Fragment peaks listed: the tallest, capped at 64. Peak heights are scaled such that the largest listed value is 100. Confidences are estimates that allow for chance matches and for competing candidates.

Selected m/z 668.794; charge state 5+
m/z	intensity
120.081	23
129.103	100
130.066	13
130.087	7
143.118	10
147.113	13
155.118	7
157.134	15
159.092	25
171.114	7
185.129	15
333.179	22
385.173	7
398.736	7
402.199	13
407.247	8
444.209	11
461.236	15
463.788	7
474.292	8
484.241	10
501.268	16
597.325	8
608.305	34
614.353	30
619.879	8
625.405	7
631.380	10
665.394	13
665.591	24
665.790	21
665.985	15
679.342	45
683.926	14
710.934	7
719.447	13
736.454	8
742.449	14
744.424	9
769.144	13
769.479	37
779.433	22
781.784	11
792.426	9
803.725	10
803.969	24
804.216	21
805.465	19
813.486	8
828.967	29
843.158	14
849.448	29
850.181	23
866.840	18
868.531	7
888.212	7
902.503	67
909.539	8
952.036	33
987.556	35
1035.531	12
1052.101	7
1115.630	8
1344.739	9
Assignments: 147.113 y1 +K, 333.179 y3 +GE, 461.236 y4 +Q, 608.305 y5 +F, 679.342 y6 +A, 792.426 y7 +L, 849.448 y8 +G, 1035.531 y9 +W, 1344.739 y12 +PIV, 779.433 y14++ +GR, 828.967 y15++ +V, 902.503 y16++ +F, 952.036 y17++ +V, 987.556 y18++ +A, 1115.630 y21++ +GAK, 781.784 y22+++ +L, 805.465 y23+++ +A, 843.158 y24+++ +L, 866.840 y25+++ +A, 909.539 y26+++ +K, 402.199 b4, 501.268 b5 +V, 614.353 b6 +L, 742.449 b7 +K, 813.486 b8 +A, 407.247 b8++, 463.788 b9++ +L, 619.879 b13++, 683.926 b14++ +K, 719.447 b15++ +A, 769.144 b23+++, 850.181 b25+++ +WG, 129.103 y1-H2O, 130.087 y1-NH3, 444.209 y4-NH3, 385.173 b4-NH3, 484.241 b5-NH3, 597.325 b6-NH3, 398.736 b8-NH3++, 710.934 b15-NH3++, 665.394 parent-NH3^5, 143.118 int. LG-CO, 157.134 int. AL-CO, 171.114 int. LG, 185.129 int. AL, 120.081 immonium F, 159.092 immonium W, 665.591 parent-NH3^5 isotope, 665.790 parent-NH3^5 2nd isotope, 665.985 parent-NH3^5 3rd isotope
Sequence: KGTDVLKALALGAKAVFVGRPIVWGLAFQGEK
Conf.: very high
Close rivals: none found
Formula: C157H255N41O39; Calculated monoisotopic mass: 3338.9231 Da; Explained intensity: 84%; Cleavages seen: 23 of 31; Protein match: 2-Hydroxyacid oxidase 1 (HAO1, Q9UJM8); Protein positions: 296-327; Taxon: Homo sapiens; Precursor neutral mass: 3338.934 Da; Order taken from the database: K1-D4, G12-A13, G19-R20, P21-V23, G30-E31

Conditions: The biological material was derived from Homo sapiens. The enzyme used for digestion was trypsin. MS/MS fragmentation: HCD.